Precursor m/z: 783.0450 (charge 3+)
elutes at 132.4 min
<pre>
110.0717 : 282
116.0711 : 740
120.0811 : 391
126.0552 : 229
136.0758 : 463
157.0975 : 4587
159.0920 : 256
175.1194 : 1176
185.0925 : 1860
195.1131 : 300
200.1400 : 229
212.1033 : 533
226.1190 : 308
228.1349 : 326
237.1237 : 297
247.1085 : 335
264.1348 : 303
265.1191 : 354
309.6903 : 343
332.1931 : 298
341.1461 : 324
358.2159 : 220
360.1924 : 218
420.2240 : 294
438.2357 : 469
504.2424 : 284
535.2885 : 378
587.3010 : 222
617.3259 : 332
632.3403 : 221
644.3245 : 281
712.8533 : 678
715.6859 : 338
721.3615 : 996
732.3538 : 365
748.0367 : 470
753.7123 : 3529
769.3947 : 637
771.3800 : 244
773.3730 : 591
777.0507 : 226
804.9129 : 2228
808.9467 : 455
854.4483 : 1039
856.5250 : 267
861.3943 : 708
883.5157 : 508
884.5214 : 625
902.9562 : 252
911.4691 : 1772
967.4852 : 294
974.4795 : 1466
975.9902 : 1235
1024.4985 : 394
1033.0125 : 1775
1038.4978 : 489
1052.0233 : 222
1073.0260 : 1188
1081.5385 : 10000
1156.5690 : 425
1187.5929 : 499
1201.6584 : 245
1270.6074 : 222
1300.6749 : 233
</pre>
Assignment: SPPNENVAIHNPFRPWWER at M+1, highly likely, 90%
Formula: C108H152N32O28; Calculated monoisotopic mass: 2345.1454 Da; Intensity explained: 74%; Cleavages seen: 14 of 18; Neutral mass: 2346.113 Da (M+1 peak)
Fragment assignments:
* 175.1194 = y1 +R
* 773.3730 = y5
* 587.3010 = y8^2+ +PFR
* 644.3245 = y9^2+ +N
* 712.8533 = y10^2+ +H
* 769.3947 = y11^2+ +I
* 804.9129 = y12^2+ +A
* 854.4483 = y13^2+ +V
* 911.4691 = y14^2+ +N
* 975.9902 = y15^2+ +E
* 1033.0125 = y16^2+ +N
* 1081.5385 = y17^2+ +P
* 721.3615 = y17^3+
* 753.7123 = y18^3+ +P
* 185.0925 = b2 +SP
* 1270.6074 = b12
* 1156.5690 = y8-NH3
* 902.9562 = y14-NH3^2+
* 967.4852 = y15-NH3^2+
* 1024.4985 = y16-NH3^2+
* 1073.0260 = y17-NH3^2+
* 264.1348 = b3-H2O
* 157.0975 = a2
* 777.0507 = p-NH3^3+
* 195.1131 = int. PP
* 212.1033 = int. PN
* 341.1461 = int. PNE
* 110.0717 = immonium H
* 120.0811 = immonium F
* 159.0920 = immonium W

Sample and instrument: Sampled organism(s): Homo sapiens. Fragmented by HCD.